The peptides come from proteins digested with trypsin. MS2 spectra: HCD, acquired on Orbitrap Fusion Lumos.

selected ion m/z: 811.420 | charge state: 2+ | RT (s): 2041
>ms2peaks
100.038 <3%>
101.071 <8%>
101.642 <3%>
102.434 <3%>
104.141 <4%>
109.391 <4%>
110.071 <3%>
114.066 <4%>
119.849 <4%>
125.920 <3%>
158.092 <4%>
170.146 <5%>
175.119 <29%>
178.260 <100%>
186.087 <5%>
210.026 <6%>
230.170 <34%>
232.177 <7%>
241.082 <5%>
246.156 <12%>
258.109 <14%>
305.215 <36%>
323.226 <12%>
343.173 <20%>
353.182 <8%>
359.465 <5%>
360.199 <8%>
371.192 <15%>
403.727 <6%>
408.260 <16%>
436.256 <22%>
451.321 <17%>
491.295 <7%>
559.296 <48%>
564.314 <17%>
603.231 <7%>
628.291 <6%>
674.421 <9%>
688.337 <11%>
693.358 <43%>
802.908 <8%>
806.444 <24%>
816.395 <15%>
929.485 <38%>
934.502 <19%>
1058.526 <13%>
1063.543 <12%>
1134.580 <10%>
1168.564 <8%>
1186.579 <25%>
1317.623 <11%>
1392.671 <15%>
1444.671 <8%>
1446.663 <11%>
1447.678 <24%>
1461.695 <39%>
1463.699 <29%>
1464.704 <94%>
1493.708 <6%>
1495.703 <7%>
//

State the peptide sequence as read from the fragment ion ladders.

Since the precursor at m/z 811.420 has charge 2+, its neutral mass is 1620.825 Da.

y ladder, starting at 19.018 for water plus a proton, read from the C-terminus:
y1 175.119: +156.101 = R
y2 246.156: +71.037 = A
y3 360.199: +114.043 = N
y5 559.296: +199.097 = maybe A + Q; order not shown
y6 688.337: +129.041 = E
y7 816.395: +128.058 = Q
y8 929.485: +113.090 = L/I
y9 1058.526: +129.041 = E
y10 1186.579: +128.053 = Q
How far from the last y ion to MH+? 435.25 = M with the terminal +304.21

b ladder, read from the N-terminal end, beginning with a proton (1.007):
b1 436.256: +435.249 = M with the terminal +304.21
b2 564.314: +128.058 = Q
b3 693.358: +129.044 = E
b4 806.444: +113.086 = L/I
b5 934.502: +128.058 = Q
b6 1063.543: +129.041 = E
b7 1134.580: +71.037 = A

From b 1134.580, y 360.199 and the neutral mass: 128.06 = Q

The matching peptide is (tmtpro)-MQELQEAQNAR; 1620.821 Da is its calculated mass. The mass differences alone cannot distinguish L from I.

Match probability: 99%
Ion assignments: 101.071 -> Imm-Q; 158.092 -> y1-NH3; 175.119 -> y1; 186.087 -> internal NA; 246.156 -> y2; 258.109 -> internal QE; 305.215 -> whole tag; 343.173 -> y3-NH3; 353.182 -> internal QEL-H2O; 360.199 -> y3; 371.192 -> internal QEL; 408.260 -> a1; 436.256 -> b1; 559.296 -> y5; 564.314 -> b2; 688.337 -> y6; 693.358 -> b3; 802.908 -> precursor-NH3++; 806.444 -> b4; 816.395 -> y7; 929.485 -> y8; 934.502 -> b5; 1058.526 -> y9; 1063.543 -> b6; 1134.580 -> b7; 1168.564 -> y10-H2O; 1186.579 -> y10